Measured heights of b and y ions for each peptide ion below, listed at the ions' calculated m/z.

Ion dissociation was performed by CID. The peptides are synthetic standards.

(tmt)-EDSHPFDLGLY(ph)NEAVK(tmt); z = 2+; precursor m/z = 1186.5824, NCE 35
[359.213,4] [b1]
[376.276,27] [y1]
[474.240,31] [b2]
[475.344,12] [y2]
[546.381,9] [y3]
[561.272,10] [b3]
[585.785,1] [b8(2+)]
[658.347,1] [y9(2+)]
[670.838,12] [b10(2+)]
[675.424,4] [y4]
[698.331,43] [b4]
[715.860,2] [y10(2+)]
[789.467,7] [y5]
[795.383,1] [b5]
[837.921,2] [y12(2+)]
[913.895,2] [b13(2+)]
[942.452,10] [b6]
[949.966,8] [y14(2+)]
[998.948,3] [b15(2+)]
[1007.480,4] [y15(2+)]
[1032.496,8] [y6]
[1057.479,100] [b7]
[1145.581,13] [y7]
[1170.563,16] [b8]
[1202.602,19] [y8]
[1227.584,5] [b9]
[1315.686,75] [y9]
[1340.668,4] [b10]
[1430.713,9] [y10]
[1577.781,13] [y11]
[1583.698,3] [b11]
[1674.834,42] [y12]
[1697.741,3] [b12]
[1811.893,3] [y13]
[1826.784,4] [b13]
[1897.821,4] [b14]
[1898.925,24] [y14]
[1996.889,11] [b15]

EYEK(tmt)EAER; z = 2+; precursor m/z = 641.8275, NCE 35
[293.113,2] [b2]
[304.162,3] [y2]
[375.199,36] [y3]
[431.253,75] [y5(2+)]
[454.732,2] [b5(2+)]
[490.250,3] [b6(2+)]
[495.775,13] [y6(2+)]
[504.241,3] [y4]
[577.306,100] [y7(2+)]
[779.414,7] [b4]
[861.499,2] [y5]
[908.456,19] [b5]
[979.493,3] [b6]
[990.542,2] [y6]
[1108.536,16] [b7]
[1153.605,2] [y7]

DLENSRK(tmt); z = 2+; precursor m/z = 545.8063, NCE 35
[229.118,2] [b2]
[358.161,4] [b3]
[367.230,17] [y4(2+)]
[376.276,12] [y1]
[431.751,4] [y5(2+)]
[472.204,2] [b4]
[488.293,100] [y6(2+)]
[619.409,1] [y3]
[715.337,3] [b6]
[733.452,6] [y4]
[862.494,2] [y5]

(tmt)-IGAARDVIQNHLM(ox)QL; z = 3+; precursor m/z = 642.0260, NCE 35
[260.160,5] [y2]
[343.254,3] [b1]
[349.729,3] [b5(2+)]
[407.196,21] [y3]
[456.777,5] [b7(2+)]
[506.766,23] [y8(2+)]
[513.319,8] [b8(2+)]
[520.280,8] [y4]
[542.350,3] [b4]
[556.300,100] [y9(2+)]
[577.348,51] [b9(2+)]
[634.370,10] [b10(2+)]
[657.339,8] [y5]
[702.899,80] [b11(2+)]
[759.441,67] [b12(2+)]
[771.382,7] [y6]
[791.412,7] [y14(2+)]
[813.478,2] [b6]
[832.959,48] [b13(2+)]
[899.440,2] [y7]
[1267.732,2] [b10]

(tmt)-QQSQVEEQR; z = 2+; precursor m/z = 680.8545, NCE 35
[303.178,64] [y2]
[330.669,10] [y5(2+)]
[358.229,15] [b1]
[432.220,24] [y3]
[486.287,15] [b2]
[561.263,8] [y4]
[573.319,8] [b3]
[660.331,7] [y5]
[701.378,27] [b4]
[788.390,6] [y6]
[800.446,37] [b5]
[875.422,21] [y7]
[929.489,55] [b6]
[1003.480,31] [y8]
[1058.532,100] [b7]
[1186.590,23] [b8]